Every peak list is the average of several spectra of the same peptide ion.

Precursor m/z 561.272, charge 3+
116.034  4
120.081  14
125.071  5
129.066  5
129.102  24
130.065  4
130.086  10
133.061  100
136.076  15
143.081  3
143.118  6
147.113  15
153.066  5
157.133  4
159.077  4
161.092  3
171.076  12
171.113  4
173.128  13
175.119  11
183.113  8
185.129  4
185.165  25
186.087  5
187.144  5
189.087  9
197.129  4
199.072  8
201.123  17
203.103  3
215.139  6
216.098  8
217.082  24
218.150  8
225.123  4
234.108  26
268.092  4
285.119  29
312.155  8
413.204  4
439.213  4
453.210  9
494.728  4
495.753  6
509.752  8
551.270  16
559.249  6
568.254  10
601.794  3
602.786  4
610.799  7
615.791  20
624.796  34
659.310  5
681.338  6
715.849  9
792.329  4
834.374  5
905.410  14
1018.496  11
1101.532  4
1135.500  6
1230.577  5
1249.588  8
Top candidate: ISEETHHALTELSTN
Chance of being right: 99%
Formula: C70H112N20O28
Monoisotopic mass: 1680.7955 Da
Intensity explained: 59%
Source protein: Universal stress protein A (uspA, P0AED0)
Taxon: Escherichia coli
Identified fragments:
116.034  4 y1-NH3
120.081  14 unassigned
125.071  5 unassigned
129.066  5 unassigned
129.102  24 unassigned
130.065  4 unassigned
130.086  10 unassigned
133.061  100 y1
136.076  15 unassigned
143.081  3 unassigned
143.118  6 unassigned
147.113  15 unassigned
153.066  5 unassigned
157.133  4 int AL-CO
159.077  4 unassigned
161.092  3 int ST-CO
171.076  12 int ST-H2O
171.113  4 unassigned
173.128  13 a2
175.119  11 unassigned
183.113  8 b2-H2O
185.129  4 int AL
185.165  25 unassigned
186.087  5 unassigned
187.144  5 int LT-CO
189.087  9 int ST
197.129  4 int LT-H2O
199.072  8 unassigned
201.123  17 b2
203.103  3 unassigned
215.139  6 int LT
216.098  8 y2-H2O
217.082  24 y2-NH3
218.150  8 unassigned
225.123  4 unassigned
234.108  26 y2
268.092  4 unassigned
285.119  29 unassigned
312.155  8 b3-H2O
413.204  4 unassigned
439.213  4 unassigned
453.210  9 b8++
494.728  4 unassigned
495.753  6 unassigned
509.752  8 b9++
551.270  16 b10-H2O++
559.249  6 unassigned
568.254  10 unassigned
601.794  3 unassigned
602.786  4 unassigned
610.799  7 unassigned
615.791  20 b11-H2O++
624.796  34 b11++
659.310  5 unassigned
681.338  6 b12++
715.849  9 b13-H2O++
792.329  4 unassigned
834.374  5 b7
905.410  14 b8
1018.496  11 b9
1101.532  4 b10-H2O
1135.500  6 unassigned
1230.577  5 b11-H2O
1249.588  8 unassigned

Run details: Biological source: Escherichia coli. Fragmentation type: HCD.